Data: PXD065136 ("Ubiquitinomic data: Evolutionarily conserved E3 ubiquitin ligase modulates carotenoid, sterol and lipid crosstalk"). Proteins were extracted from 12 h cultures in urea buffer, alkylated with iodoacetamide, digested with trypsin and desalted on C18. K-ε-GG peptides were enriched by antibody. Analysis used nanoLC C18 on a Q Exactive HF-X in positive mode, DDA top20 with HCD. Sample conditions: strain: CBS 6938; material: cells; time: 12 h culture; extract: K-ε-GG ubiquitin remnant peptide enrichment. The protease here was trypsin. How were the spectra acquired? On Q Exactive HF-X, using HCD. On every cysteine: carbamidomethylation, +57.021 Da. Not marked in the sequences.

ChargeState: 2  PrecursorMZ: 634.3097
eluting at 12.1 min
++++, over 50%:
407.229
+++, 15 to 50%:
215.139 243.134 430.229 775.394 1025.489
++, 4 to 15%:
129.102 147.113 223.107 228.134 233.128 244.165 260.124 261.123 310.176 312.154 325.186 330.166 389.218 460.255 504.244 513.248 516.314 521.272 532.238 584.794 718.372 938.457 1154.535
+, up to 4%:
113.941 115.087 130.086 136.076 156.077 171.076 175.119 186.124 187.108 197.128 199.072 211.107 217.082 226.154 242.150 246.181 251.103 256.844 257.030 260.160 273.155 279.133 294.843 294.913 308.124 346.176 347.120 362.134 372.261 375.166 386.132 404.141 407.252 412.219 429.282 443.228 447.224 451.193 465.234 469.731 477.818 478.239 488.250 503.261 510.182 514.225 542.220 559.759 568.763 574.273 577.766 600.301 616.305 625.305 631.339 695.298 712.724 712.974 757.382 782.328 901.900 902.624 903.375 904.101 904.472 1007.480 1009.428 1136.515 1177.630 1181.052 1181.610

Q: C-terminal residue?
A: Lysine (K).

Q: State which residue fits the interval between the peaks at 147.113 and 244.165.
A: A residue mass of 97.053, that of proline (P), matches the observed gap of 97.052.

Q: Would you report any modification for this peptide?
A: No modifications to list.

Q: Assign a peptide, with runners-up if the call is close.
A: IESYGSDSGKPK [99%]

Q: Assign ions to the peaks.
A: y1-H2O+ 129.102, y1-NH3+ 130.086, imm. Y 136.076, y1+ 147.113, int. GK 186.124, int. ES-H2O 199.072, a2+ 215.139, int. ES 217.082, int. SY-CO 223.107, y2-H2O+ 226.154, b2+ 243.134, y2+ 244.165, int. SY 251.103, int. SGK 273.155, int. SYG 308.124, b3-H2O+ 312.154, b3+ 330.166, int. GSDS 347.120, y3+ 372.261, y4+ 429.282, y9++ 469.731, y10-H2O++ 504.244, y10++ 513.248, y5+ 516.314, b5-H2O+ 532.238, y11-H2O++ 568.763, y11++ 577.766, p-H2O++ 625.305, y6+ 631.339, y7+ 718.372, y8-H2O+ 757.382, y8+ 775.394, y9+ 938.457, y10-H2O+ 1007.480, y10+ 1025.489, y11-H2O+ 1136.515, y11+ 1154.535

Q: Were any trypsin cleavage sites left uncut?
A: Zero missed sites.

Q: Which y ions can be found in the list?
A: y1, y2, y3, y4, y5, y6, y7, y8, y9, y10 and y11.

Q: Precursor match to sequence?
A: The computed m/z is 634.3119; the error is therefore -3.4 ppm.

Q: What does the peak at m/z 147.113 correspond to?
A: The ion observed at m/z 147.113 is y1+. It represents the last residue (K), charge 1+.